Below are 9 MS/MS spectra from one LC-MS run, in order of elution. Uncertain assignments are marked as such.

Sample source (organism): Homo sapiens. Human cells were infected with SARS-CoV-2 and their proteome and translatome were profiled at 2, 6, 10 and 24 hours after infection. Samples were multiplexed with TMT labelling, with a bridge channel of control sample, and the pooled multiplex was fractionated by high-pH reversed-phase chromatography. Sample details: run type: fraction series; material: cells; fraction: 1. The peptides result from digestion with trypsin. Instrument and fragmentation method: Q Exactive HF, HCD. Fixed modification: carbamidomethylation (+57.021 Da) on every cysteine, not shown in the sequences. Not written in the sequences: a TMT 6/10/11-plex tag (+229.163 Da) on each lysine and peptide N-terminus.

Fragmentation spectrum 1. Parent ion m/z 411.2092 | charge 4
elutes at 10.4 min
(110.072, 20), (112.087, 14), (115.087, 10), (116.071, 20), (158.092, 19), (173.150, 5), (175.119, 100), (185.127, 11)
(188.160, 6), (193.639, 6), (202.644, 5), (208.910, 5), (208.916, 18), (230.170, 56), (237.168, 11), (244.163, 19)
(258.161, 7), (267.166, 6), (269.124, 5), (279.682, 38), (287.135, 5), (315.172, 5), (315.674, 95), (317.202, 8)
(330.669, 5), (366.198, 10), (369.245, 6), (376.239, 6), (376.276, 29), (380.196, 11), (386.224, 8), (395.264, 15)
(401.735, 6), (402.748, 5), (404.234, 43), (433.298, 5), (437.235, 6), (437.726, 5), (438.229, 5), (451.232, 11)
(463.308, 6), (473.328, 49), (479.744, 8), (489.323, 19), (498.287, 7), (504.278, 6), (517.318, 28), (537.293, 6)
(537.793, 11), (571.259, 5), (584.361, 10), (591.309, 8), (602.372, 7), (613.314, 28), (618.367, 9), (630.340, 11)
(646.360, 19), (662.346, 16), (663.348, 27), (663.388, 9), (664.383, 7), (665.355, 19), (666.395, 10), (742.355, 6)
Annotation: 175.119 [y1], 315.674 [b3^2+], 230.170 [whole tag], 613.314 [b3-NH3], 110.072 [immonium H], 158.092 [y1-NH3], 112.087 [immonium R-NH3], 451.232 [b6^2+], 630.340 [b3], 317.202 [a1], 479.744 [b7^2+], 571.259 [y5]
Top candidate: DREAAEGLGSHDR (probable, 90%)
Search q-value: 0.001
Protein: Calpain-2 catalytic subunit (CAPN2, P17655)
Organism: Homo sapiens
Stretches of unproven order: D1-E3, A4-E6, G9-D12

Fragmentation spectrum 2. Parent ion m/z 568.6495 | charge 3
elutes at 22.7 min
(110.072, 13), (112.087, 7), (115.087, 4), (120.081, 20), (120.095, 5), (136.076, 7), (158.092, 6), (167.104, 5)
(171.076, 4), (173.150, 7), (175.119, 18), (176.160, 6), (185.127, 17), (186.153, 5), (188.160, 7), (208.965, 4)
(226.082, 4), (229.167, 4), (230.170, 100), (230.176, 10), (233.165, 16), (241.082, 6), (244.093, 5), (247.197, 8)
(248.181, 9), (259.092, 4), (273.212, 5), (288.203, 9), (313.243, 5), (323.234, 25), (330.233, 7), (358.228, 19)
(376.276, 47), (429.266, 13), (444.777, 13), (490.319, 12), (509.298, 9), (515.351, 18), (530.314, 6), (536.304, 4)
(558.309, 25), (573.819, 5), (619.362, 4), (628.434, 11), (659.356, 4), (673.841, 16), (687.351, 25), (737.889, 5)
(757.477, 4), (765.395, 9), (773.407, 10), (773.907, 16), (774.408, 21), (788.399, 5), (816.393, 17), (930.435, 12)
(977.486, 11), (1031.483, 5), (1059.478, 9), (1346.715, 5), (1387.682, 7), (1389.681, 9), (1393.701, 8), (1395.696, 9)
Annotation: 230.170 [whole tag], 376.276 [y1], 558.309 [b3], 323.234 [y3^2+], 687.351 [b4], 358.228 [b1], 515.351 [y2-NH3], 816.393 [b5], 429.266 [b2], 444.777 [y5^2+], 930.435 [b6], 628.434 [y3-NH3], 1059.478 [b7], 509.298 [y6^2+], 330.233 [a1], 112.087 [immonium R-NH3], 530.314 [a3], 788.399 [a5], 1031.483 [a7], 1346.715 [y9], 573.819 [y7^2+], 659.356 [a4], 757.477 [y4-NH3]
Top candidate: QAEEENELRK (confident, 99%)
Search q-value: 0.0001
Protein: Formin-like protein 2 (FMNL2, Q96PY5)
Organism: Homo sapiens
Stretches of unproven order: L8-R9

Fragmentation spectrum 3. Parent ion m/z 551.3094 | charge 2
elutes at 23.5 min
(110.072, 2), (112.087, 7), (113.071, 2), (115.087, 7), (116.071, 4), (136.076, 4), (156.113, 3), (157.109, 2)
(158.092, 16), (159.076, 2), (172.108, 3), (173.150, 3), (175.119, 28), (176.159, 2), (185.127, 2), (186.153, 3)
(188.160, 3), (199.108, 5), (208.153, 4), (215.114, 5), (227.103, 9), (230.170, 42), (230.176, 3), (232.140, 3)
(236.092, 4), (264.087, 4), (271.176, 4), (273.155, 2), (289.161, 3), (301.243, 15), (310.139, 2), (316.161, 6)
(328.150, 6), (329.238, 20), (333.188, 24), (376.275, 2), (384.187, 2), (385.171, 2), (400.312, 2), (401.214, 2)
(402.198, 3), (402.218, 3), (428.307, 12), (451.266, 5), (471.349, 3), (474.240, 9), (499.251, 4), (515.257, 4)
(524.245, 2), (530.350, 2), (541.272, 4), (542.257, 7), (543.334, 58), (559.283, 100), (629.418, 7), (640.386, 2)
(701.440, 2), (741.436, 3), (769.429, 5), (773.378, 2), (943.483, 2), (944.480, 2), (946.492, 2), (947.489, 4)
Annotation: 559.283 [y5], 543.334 [b3], 230.170 [whole tag], 175.119 [y1], 333.188 [y3], 329.238 [b1], 158.092 [y1-NH3], 301.243 [a1], 428.307 [b2], 227.103 [internal PE], 542.257 [y5-NH3], 112.087 [immonium R-NH3], 316.161 [y3-NH3], 328.150 [internal PET], 769.429 [b5], 215.114 [y2-NH3], 199.108 [internal PE-CO], 541.272 [y5-H2O], 232.140 [y2], 741.436 [a5], 400.312 [a2], 159.076 [internal TG], 640.386 [b4], 310.139 [internal PET-H2O], 157.109 [y1-H2O], 773.378 [y7], 385.171 [internal PETG]
Top candidate: VVDPETGR (confident, 99%)
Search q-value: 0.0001
Protein: ADP-ribosylation factor-like protein 6-interacting protein 4 (ARL6IP4, Q66PJ3)
Organism: Homo sapiens
Stretches of unproven order: none

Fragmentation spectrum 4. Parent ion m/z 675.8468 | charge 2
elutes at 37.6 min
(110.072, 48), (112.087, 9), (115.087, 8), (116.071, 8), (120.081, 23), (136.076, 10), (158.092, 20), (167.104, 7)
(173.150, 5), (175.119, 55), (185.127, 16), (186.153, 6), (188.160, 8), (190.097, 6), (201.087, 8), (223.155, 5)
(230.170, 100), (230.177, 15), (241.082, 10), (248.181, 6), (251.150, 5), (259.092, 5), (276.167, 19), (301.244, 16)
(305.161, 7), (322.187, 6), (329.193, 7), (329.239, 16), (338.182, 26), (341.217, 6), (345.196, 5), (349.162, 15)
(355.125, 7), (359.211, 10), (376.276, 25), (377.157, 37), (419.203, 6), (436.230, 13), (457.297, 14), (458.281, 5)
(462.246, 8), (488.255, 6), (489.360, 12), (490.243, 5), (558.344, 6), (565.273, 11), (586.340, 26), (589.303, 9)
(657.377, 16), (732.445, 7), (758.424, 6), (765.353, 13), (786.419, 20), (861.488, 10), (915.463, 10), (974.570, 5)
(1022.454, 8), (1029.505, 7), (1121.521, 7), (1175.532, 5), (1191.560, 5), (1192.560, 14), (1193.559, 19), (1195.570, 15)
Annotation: 230.170 [whole tag], 175.119 [y1], 586.340 [b3], 120.081 [immonium F], 786.419 [b5], 158.092 [y1-NH3], 301.244 [a1], 329.239 [b1], 657.377 [b4], 457.297 [b2], 436.230 [y3], 765.353 [y6], 565.273 [y4], 915.463 [b6], 112.087 [immonium R-NH3], 1022.454 [y8], 1029.505 [b7], 305.161 [y2-NH3], 419.203 [y3-NH3], 558.344 [a3], 758.424 [a5], 322.187 [y2]
Top candidate: VQEAEENFR (confident, 99%)
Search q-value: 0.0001
Protein: Tetratricopeptide repeat protein 39A (TTC39A, Q5SRH9)
Organism: Homo sapiens
Stretches of unproven order: none

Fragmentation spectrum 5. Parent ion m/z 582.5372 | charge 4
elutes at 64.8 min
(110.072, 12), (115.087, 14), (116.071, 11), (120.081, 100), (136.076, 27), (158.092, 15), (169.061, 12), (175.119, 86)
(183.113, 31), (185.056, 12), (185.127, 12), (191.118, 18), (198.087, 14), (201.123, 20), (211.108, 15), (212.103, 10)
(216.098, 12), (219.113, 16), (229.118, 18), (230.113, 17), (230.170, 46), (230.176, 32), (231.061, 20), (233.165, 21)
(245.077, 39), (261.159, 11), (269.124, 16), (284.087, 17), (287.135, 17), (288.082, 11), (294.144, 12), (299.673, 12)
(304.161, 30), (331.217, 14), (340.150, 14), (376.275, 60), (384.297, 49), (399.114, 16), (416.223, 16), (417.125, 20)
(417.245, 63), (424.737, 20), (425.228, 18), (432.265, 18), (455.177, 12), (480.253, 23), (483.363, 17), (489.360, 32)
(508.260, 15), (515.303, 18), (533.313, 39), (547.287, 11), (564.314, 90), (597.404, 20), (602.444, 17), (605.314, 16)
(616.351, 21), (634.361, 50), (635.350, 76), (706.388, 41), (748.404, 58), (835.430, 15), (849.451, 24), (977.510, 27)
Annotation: 120.081 [immonium F], 564.314 [y4], 175.119 [y1], 635.350 [y5], 417.245 [y3], 748.404 [b5], 634.361 [b4], 230.170 [whole tag], 706.388 [y6], 533.313 [b3], 245.077 [internal DE], 304.161 [y2], 977.510 [b7], 849.451 [b6], 233.165 [internal FL-CO], 616.351 [b4-H2O], 201.123 [internal VE-CO], 417.125 [internal EGDD], 231.061 [internal DD], 229.118 [internal VE], 515.303 [b3-H2O], 191.118 [internal AF-CO], 432.265 [b2], 230.113 [internal TQ], 287.135 [y2-NH3], 219.113 [internal AF], 158.092 [y1-NH3], 835.430 [y7], 211.108 [internal VE-H2O], 198.087 [internal TN-H2O], 331.217 [b1], 216.098 [internal TN], 261.159 [internal FL], 288.082 [internal GDD], 547.287 [y4-NH3], 212.103 [internal TQ-H2O]
Top candidate: TTTTNTQVEGDDEAAFLER (confident, 99%)
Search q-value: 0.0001
Protein: Caldesmon (CALD1, Q05682)
Organism: Homo sapiens
Stretches of unproven order: V8-D12

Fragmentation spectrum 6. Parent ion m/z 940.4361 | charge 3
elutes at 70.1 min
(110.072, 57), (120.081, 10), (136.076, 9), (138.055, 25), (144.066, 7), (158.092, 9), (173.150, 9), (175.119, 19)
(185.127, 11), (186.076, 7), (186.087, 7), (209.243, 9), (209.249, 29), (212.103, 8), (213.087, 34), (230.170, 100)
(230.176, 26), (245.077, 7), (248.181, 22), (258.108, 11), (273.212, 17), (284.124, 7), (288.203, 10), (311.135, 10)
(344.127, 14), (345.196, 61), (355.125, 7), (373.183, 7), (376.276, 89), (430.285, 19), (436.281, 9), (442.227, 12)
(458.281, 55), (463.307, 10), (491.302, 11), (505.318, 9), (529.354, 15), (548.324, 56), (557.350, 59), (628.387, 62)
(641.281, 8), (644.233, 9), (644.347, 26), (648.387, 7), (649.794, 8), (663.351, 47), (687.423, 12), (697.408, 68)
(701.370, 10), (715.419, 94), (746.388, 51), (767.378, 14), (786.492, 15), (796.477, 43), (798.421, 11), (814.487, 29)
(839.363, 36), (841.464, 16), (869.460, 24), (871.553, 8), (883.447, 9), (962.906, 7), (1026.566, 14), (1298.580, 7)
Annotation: 230.170 [whole tag], 715.419 [b5], 376.276 [y1], 697.408 [b5-H2O], 628.387 [b4], 345.196 [b1], 557.350 [b3], 110.072 [immonium H], 548.324 [y3], 458.281 [b2], 746.388 [y5-CH4SO], 663.351 [y4], 796.477 [b6-H2O], 213.087 [internal PD], 814.487 [b6], 430.285 [a2], 786.492 [a6], 529.354 [a3], 344.127 [internal PDM], 1026.566 [b8], 687.423 [a5], 491.302 [y2], 158.092 [internal QG-CO], 644.233 [internal PDMQGD], 883.447 [y6-CH4SO], 245.077 [internal ED], 186.087 [internal QG], 1298.580 [y10-CH4SO]
Top candidate: DLVASVPDMQGDGEDNHM(ox)DGDK (possible, 55%) / DLVASVPDM(ox)QGDGEDNHMDGDK (possible, 45%)
Protein: Dr1-associated corepressor (DRAP1, Q14919)
Organism: Homo sapiens

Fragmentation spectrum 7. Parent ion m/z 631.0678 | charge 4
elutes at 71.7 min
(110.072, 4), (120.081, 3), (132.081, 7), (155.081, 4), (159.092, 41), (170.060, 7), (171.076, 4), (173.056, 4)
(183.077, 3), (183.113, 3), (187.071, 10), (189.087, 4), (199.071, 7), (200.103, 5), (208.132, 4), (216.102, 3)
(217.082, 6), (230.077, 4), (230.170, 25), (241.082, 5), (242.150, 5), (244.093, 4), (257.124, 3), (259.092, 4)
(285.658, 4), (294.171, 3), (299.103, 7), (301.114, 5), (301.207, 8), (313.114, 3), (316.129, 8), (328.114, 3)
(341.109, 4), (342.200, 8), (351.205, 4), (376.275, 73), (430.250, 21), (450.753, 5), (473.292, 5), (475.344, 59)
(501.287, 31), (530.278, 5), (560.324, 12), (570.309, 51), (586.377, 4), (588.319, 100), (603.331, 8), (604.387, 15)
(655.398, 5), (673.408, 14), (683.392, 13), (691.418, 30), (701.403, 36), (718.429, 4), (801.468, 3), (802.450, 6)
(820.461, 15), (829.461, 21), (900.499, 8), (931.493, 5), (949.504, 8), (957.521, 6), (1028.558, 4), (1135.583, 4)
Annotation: 588.319 [b4], 376.275 [y1], 475.344 [y2], 570.309 [b4-H2O], 159.092 [immonium W], 701.403 [b5], 501.287 [b3], 691.418 [y4], 230.170 [whole tag], 829.461 [b6], 430.250 [b2], 820.461 [y5], 604.387 [y3], 673.408 [y4-H2O], 683.392 [b5-H2O], 560.324 [a4], 187.071 [internal GE], 949.504 [y6], 316.129 [internal EW], 301.207 [b1], 900.499 [b7], 199.071 [internal ES-H2O], 802.450 [y5-H2O], 217.082 [internal ES], 957.521 [b8], 473.292 [a3], 301.114 [internal GAGD], 931.493 [y6-H2O], 200.103 [internal QA], 241.082 [internal EE-H2O], 242.150 [internal IQ], 586.377 [y3-H2O], 244.093 [internal AGD], 173.056 [internal GD], 1028.558 [b9], 230.077 [internal GDG], 1135.583 [y7], 259.092 [internal EE], 189.087 [internal ES-CO], 801.468 [a6], 257.124 [internal QAG]
Top candidate: AEASIQAGAGDGEWEESEVK (confident, 99%)
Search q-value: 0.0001
Protein: Neuroblast differentiation-associated protein AHNAK (AHNAK, Q09666)
Organism: Homo sapiens
Stretches of unproven order: G10-E13

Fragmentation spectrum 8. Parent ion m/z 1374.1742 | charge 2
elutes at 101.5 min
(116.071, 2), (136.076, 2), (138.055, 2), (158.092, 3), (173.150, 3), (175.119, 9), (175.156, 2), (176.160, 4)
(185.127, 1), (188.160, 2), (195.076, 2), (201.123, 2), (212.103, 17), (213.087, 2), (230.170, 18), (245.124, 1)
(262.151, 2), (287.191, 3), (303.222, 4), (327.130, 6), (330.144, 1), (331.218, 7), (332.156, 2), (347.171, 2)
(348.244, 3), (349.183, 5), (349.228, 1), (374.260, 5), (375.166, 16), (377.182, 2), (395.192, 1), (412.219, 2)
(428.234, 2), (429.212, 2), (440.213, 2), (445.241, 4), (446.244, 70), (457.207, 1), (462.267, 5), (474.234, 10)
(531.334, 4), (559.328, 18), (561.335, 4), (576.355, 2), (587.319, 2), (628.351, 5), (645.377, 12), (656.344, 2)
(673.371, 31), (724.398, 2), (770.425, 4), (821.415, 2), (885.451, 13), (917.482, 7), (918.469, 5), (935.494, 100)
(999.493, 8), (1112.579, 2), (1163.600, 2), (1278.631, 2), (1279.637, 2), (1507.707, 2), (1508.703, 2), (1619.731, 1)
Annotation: 935.494 [y8], 446.244 [b2], 673.371 [b4], 559.328 [b3], 230.170 [whole tag], 212.103 [internal NP], 375.166 [internal PNY], 885.451 [b6], 645.377 [a4], 474.234 [internal PNYV], 175.119 [y1], 999.493 [b7], 331.218 [b1], 917.482 [y8-H2O], 327.130 [internal NPD], 462.267 [y4], 349.183 [y3], 918.469 [y8-NH3], 303.222 [a1], 561.335 [y5], 445.241 [y4-NH3], 531.334 [a3], 770.425 [b5], 158.092 [y1-NH3], 821.415 [y7-NH3], 656.344 [b4-NH3], 724.398 [y6], 1112.579 [b8], 440.213 [internal DLNP], 1279.637 [b10-H2O], 377.182 [internal NYV], 1163.600 [y10], 262.151 [y2], 587.319 [internal PNYVL], 332.156 [y3-NH3], 1508.703 [y14 13C], 213.087 [internal PD], 1507.707 [y14], 428.234 [b2-H2O], 136.076 [immonium Y], 1278.631 [y11], 201.123 [internal LS], 245.124 [y2-NH3]
Top candidate: TDLNPDNLQGGDDLDPNYVLSSR (confident, 99%)
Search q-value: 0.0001
Protein: Creatine kinase B-type (CKB, P12277)
Organism: Homo sapiens
Stretches of unproven order: G10-D12, L14-D15, P16-N17

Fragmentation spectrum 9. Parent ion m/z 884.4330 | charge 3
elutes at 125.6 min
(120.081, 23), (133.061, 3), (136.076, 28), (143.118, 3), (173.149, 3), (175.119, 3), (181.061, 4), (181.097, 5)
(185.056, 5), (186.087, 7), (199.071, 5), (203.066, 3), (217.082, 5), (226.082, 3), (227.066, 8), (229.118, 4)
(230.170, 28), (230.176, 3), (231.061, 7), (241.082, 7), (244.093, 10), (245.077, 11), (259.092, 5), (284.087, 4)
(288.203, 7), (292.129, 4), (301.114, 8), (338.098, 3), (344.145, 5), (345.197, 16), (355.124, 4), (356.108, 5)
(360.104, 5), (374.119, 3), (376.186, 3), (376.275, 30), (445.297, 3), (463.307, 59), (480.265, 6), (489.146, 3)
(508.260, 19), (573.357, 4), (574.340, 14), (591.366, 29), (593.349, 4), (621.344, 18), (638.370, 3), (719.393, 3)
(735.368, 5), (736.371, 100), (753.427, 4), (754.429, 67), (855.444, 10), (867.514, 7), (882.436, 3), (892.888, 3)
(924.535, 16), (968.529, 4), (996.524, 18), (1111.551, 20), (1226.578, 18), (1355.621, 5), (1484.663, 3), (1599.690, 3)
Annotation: 736.371 [b4], 754.429 [y4], 463.307 [y2], 376.275 [y1], 591.366 [y3], 230.170 [whole tag], 136.076 [immonium Y], 120.081 [immonium F], 1111.551 [b7], 508.260 [b2], 621.344 [b3], 996.524 [b6], 1226.578 [b8], 924.535 [y6], 345.197 [b1], 574.340 [y3-NH3], 245.077 [internal DE], 244.093 [internal DQ], 227.066 [internal DE-H2O], 301.114 [internal DQG], 231.061 [internal DD], 241.082 [internal EE-H2O], 186.087 [internal QG], 867.514 [y5], 480.265 [a2], 360.104 [internal DDE], 217.082 [internal DE-CO], 344.145 [internal LDD], 356.108 [internal DEE-H2O], 1355.621 [b9], 259.092 [internal EE], 968.529 [a6], 593.349 [a3], 292.129 [internal YQ], 229.118 [internal LD], 573.357 [y3-H2O], 374.119 [internal DEE], 1599.690 [b11], 376.186 [internal LDF], 445.297 [y2-H2O], 1484.663 [b10], 489.146 [internal DDEE], 203.066 [internal DD-CO]
Top candidate: DYLDFLDDEEDQGIYQSK (confident, 99%)
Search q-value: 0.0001
Protein: DNA replication licensing factor MCM3 (MCM3, P25205)
Organism: Homo sapiens
Stretches of unproven order: F5-L6